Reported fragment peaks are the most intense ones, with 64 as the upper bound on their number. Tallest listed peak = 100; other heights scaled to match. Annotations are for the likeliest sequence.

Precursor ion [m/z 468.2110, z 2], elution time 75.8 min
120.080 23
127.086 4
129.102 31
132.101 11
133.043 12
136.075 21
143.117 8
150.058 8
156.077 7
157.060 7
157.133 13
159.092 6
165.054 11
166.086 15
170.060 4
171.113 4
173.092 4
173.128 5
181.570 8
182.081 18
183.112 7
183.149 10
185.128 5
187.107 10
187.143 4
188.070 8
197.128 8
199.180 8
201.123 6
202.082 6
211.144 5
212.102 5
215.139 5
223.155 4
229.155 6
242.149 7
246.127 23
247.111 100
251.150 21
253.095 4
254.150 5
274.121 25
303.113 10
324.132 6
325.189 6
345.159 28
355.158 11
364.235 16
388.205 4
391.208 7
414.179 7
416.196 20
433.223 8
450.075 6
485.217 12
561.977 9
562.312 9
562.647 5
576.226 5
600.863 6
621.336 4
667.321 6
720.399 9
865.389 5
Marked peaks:
y_1 +M: 150.058
y_2 +P: 247.111
b_2 +C[Carbamidomethyl]I: 274.121
b_3 +A: 345.159
b_4 +A: 416.196
b_5 +C[Carbamidomethyl]: 576.226
a_1: 133.043
a_2: 246.127
internal-AAC[Carbamidomethyl]: 303.113
Interpretation: C[Carbamidomethyl]IAAC[Carbamidomethyl]IPM - firm
Theoretical neutral mass: 934.4075 Da; Bonds covered: 6 of 7; Species: Homo sapiens; Observed mass: 934.407 Da; Peptide ends: one end was not made by the enzyme

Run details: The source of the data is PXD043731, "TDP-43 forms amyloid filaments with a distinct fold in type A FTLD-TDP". Sample origin: Homo sapiens. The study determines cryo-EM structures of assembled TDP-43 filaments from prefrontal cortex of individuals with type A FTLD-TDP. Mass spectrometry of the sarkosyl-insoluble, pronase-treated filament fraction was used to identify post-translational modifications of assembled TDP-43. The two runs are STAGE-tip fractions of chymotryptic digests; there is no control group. Protein cleavage by chymotrypsin. Fragmentation: HCD; instrument: Orbitrap Eclipse.